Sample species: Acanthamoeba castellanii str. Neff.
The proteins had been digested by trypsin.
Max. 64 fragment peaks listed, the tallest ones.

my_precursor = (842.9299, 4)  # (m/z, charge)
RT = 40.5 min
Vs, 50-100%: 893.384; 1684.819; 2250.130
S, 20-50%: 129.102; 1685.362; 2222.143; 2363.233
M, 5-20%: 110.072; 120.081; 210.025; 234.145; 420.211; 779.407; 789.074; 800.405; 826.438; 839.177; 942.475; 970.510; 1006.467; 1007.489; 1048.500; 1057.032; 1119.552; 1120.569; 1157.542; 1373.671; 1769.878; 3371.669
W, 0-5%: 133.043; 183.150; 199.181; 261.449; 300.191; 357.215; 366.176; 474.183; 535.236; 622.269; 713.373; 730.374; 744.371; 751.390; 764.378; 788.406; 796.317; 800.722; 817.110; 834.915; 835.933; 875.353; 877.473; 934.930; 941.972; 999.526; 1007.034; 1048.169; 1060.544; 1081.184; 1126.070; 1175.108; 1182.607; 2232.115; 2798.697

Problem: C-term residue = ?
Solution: Lysine (K)

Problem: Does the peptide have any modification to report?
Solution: Yes: carbamidomethylation on C10 and deamidation on N27.

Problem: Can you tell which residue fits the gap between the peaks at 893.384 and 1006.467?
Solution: Delta = 113.083; match: leucine or isoleucine (L/I) (residue mass 113.084).

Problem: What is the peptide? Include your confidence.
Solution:
- KVENELSGIC(cam)KDILAVLDDHLIPSSSN(deam)GESK (0.98)

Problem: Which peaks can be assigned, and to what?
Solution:
234.145	y2
420.211	y4
535.236	y5
622.269	y6
796.317	y8
893.384	y9
1006.467	y10
1119.552	y11
1769.878	y17
941.972	y18^2
357.215	b3
713.373	b6
800.405	b7
970.510	b9
1373.671	b12
835.933	b15^2
999.526	b18^2
1057.032	b19^2
2250.130	b20
2363.233	b21
788.406	b21^3
129.102	y1-H2O
2222.143	y21-NH3
2232.115	b20-H2O
366.176	int. DHL
474.183	int. PSSSN(deam)
110.072	immonium H
133.043	immonium C(cam)